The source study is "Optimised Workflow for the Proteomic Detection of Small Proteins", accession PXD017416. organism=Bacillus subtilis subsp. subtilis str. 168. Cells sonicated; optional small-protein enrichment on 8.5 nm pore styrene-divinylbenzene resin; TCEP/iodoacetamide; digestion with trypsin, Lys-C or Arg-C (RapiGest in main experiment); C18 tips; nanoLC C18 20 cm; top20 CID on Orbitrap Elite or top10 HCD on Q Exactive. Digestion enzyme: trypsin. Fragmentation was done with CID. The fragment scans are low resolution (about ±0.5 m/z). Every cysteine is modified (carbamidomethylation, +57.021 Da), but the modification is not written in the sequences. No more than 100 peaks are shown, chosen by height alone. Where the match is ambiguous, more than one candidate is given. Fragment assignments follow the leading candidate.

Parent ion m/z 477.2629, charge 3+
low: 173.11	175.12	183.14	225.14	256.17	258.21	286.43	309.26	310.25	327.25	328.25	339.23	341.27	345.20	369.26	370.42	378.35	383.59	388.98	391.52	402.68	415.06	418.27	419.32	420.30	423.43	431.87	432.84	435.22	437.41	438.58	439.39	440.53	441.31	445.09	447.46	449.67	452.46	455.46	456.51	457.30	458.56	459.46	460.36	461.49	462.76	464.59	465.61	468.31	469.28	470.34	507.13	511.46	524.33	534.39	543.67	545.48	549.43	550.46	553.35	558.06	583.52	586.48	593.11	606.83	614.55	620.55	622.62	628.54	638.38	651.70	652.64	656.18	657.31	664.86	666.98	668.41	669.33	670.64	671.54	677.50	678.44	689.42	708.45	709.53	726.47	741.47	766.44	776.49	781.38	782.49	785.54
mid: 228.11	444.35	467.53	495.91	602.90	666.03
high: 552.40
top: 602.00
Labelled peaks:
b2	228.11
y11^3	444.35
y8^2	495.91
y9^2	552.40
y10^2	602.00
y11^2	666.03
Likeliest peptide: VKVLSVDRDNER [99%]
Modifications: none | Share of listed intensity explained: 66% | Backbone bonds with an ion: 4 of 11 | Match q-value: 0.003 | Stretches of unproven order: S5-R12